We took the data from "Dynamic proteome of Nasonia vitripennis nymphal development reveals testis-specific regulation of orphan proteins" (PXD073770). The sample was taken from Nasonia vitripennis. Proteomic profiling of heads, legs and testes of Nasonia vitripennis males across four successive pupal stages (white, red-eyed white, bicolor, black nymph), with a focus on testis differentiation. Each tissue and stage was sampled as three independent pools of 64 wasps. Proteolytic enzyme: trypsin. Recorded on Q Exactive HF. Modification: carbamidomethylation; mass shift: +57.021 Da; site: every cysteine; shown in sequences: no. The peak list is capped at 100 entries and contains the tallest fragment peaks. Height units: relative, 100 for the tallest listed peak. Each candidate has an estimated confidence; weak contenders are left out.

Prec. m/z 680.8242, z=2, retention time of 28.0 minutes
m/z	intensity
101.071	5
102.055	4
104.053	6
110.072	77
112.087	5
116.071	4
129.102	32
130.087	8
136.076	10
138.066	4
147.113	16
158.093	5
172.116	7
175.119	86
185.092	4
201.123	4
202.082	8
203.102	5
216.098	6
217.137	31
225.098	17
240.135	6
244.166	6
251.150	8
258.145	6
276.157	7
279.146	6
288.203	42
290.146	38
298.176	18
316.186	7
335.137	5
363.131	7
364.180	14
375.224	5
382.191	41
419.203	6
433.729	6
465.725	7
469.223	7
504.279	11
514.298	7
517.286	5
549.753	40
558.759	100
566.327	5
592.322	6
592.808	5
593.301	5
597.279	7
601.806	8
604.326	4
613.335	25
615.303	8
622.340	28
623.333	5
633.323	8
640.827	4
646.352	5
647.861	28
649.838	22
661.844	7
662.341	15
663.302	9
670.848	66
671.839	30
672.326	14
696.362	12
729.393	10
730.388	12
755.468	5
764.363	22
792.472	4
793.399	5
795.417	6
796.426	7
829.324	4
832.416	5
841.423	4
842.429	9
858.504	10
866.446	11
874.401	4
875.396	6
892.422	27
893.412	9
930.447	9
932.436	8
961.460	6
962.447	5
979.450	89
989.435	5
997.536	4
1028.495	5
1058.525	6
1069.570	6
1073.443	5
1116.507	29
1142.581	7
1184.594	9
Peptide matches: {"MIHSQMESEIR": 0.99}
Mods: none
Precursor mass error: +4.7 ppm
Explained intensity: 50%
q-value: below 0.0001
Neutral mass: 1359.634 Da
Order taken from the database: S8-E9
Annotated peaks: {"y9++": 558.759, "y8+": 979.450, "y1+": 175.119, "immonium H": 110.072, "y2+": 288.203, "b3+": 382.191, "y9-H2O++": 549.753, "a2+": 217.137, "y9+": 1116.507, "y7+": 892.422, "y6+": 764.363, "int HS": 225.098, "b3-H2O+": 364.180, "y4+": 504.279, "y10++": 615.303, "y5+": 633.323, "int IH": 251.150, "b5+": 597.279, "b4+": 469.223, "y7-NH3+": 875.396, "immonium M": 104.053, "int SQ": 216.098, "immonium R-NH3": 112.087, "immonium Q": 101.071, "b9+": 1073.443, "y1-NH3+": 158.093, "y7-H2O+": 874.401, "immonium E": 102.055}